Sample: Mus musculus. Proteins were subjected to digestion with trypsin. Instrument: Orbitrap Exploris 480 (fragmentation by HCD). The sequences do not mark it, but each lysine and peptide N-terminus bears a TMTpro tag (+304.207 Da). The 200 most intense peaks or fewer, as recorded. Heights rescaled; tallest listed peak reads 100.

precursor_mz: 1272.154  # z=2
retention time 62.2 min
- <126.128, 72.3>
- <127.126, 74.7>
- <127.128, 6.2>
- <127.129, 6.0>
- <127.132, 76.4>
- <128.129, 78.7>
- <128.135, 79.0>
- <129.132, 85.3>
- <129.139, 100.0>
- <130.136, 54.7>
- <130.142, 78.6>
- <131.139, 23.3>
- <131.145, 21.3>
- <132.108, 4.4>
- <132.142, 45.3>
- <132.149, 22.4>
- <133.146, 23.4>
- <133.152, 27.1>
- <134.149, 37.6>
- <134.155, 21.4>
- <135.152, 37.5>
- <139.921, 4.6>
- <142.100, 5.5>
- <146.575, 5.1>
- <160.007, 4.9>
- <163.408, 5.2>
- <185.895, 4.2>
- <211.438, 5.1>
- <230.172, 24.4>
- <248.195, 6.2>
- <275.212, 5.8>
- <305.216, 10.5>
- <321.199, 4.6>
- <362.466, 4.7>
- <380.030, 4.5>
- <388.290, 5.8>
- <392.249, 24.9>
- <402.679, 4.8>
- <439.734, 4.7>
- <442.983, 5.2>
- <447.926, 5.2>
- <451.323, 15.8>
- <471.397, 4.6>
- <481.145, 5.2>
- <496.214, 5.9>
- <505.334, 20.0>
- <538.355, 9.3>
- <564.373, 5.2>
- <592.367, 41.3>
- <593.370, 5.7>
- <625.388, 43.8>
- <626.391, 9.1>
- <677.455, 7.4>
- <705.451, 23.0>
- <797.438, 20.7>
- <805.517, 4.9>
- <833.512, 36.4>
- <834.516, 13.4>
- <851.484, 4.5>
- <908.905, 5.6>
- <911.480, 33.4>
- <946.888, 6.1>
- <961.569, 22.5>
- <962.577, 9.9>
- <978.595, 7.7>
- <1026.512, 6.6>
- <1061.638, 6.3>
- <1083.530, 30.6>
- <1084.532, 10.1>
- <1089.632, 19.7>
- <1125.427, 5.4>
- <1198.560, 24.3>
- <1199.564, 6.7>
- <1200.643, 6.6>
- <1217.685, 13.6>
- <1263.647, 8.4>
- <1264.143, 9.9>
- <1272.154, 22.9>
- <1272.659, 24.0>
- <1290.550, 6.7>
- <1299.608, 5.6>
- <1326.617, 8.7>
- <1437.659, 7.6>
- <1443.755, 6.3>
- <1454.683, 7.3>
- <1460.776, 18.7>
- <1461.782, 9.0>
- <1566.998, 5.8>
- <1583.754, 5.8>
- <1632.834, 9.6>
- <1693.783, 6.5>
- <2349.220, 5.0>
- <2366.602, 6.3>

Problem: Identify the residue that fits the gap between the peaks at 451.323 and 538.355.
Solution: The gap is 87.032, which matches serine (S), residue mass 87.032.

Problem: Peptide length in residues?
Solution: Residues: 18.

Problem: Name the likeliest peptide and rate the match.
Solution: SLSLQQQQQDGDNGDSSK
Confidence: confident

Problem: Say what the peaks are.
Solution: 126.128 = reporter ion, 127.126 = reporter ion, 127.128 = reporter ion, 127.129 = reporter ion, 127.132 = reporter ion, 128.129 = reporter ion, 128.135 = reporter ion, 129.132 = reporter ion, 129.139 = reporter ion, 130.136 = reporter ion, 130.142 = reporter ion, 131.139 = reporter ion, 131.145 = reporter ion, 132.142 = reporter ion, 132.149 = reporter ion, 133.146 = reporter ion, 133.152 = reporter ion, 134.149 = reporter ion, 134.155 = reporter ion, 135.152 = reporter ion, 305.216 = cleaved tag, 392.249 = b(1), 451.323 = y(1), 505.334 = b(2), 538.355 = y(2), 564.373 = a(3), 592.367 = b(3), 593.370 = b(3) M+1, 625.388 = y(3), 626.391 = y(3) M+1, 677.455 = a(4), 705.451 = b(4), 797.438 = y(5), 805.517 = a(5), 833.512 = b(5), 834.516 = b(5) M+1, 911.480 = y(6), 961.569 = b(6), 962.577 = b(6) M+1, 1026.512 = y(7), 1061.638 = a(7), 1083.530 = y(8), 1084.532 = y(8) M+1, 1089.632 = b(7), 1198.560 = y(9), 1199.564 = y(9) M+1, 1217.685 = b(8), 1263.647 = precursor-NH3++, 1264.143 = precursor-NH3++ M+1, 1272.154 = precursor++, 1272.659 = precursor++ M+1, 1326.617 = y(10), 1437.659 = y(11)-NH3, 1443.755 = b(10)-NH3, 1454.683 = y(11), 1460.776 = b(10), 1461.782 = b(10) M+1, 1632.834 = b(12), 1693.783 = y(13)-NH3